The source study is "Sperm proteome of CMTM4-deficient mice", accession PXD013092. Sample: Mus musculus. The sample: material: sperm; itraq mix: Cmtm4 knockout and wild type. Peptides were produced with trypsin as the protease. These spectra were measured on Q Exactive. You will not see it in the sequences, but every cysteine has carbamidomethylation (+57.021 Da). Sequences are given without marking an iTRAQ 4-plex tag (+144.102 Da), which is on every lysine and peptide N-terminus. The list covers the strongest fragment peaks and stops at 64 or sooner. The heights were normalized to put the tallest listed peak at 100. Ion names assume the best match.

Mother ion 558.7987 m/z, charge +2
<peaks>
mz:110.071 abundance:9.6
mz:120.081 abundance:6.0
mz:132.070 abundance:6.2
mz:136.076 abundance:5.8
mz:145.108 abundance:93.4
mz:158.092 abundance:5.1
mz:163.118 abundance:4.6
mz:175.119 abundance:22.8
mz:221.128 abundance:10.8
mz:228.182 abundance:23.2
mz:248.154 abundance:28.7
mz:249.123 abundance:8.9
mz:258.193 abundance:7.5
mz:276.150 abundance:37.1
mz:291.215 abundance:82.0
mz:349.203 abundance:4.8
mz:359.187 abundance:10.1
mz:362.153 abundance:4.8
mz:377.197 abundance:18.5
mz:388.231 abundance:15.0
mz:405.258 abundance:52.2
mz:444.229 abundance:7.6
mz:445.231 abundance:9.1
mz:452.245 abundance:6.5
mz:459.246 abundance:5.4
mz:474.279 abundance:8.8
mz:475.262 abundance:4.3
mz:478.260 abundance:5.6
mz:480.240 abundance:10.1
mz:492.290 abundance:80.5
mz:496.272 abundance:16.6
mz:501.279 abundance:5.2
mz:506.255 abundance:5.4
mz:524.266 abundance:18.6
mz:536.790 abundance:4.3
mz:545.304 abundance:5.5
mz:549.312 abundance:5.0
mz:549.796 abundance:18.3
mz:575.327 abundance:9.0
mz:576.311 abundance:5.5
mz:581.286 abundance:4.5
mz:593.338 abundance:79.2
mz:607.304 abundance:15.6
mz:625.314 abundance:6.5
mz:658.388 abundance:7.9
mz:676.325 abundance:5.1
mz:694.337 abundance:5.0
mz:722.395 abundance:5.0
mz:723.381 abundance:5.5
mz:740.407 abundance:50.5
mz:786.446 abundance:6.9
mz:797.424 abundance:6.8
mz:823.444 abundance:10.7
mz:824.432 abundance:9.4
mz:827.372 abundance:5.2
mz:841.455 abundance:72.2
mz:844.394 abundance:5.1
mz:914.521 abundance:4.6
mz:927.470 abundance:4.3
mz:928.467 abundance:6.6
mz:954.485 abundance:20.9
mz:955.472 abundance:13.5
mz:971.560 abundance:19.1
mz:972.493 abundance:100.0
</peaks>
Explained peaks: y1 = 291.215, y2 = 405.258, y3 = 492.290, y4 = 593.338, y5 = 740.407, y6 = 841.455, b1 = 276.150, b2 = 377.197, b3 = 524.266, b4 = 625.314, y2-NH3 = 388.231, y3-H2O = 474.279, y3-NH3 = 475.262, y4-H2O = 575.327, y4-NH3 = 576.311, y5-H2O = 722.395, y5-NH3 = 723.381, y6-H2O = 823.444, y6-NH3 = 824.432, b2-H2O = 359.187, b3-H2O = 506.255, b4-H2O = 607.304, b5-H2O = 694.337, a1 = 248.154, a2 = 349.203, a3 = 496.272, p-H2O^2 = 549.796, internal TF-CO = 221.128, internal TF = 249.123, imm F = 120.081, tag ion = 145.108
Best candidate: MTFTSNK - firm, 99%
Mass error: -5.4 ppm | Explained intensity: 69% | Bonds covered: 6 of 6 | Protein: Cytosolic acyl coenzyme A thioester hydrolase (Acot7, Q91V12) | Taxon: Mus musculus | Observed mass: 1115.583 Da | Residues the ladder does not order: none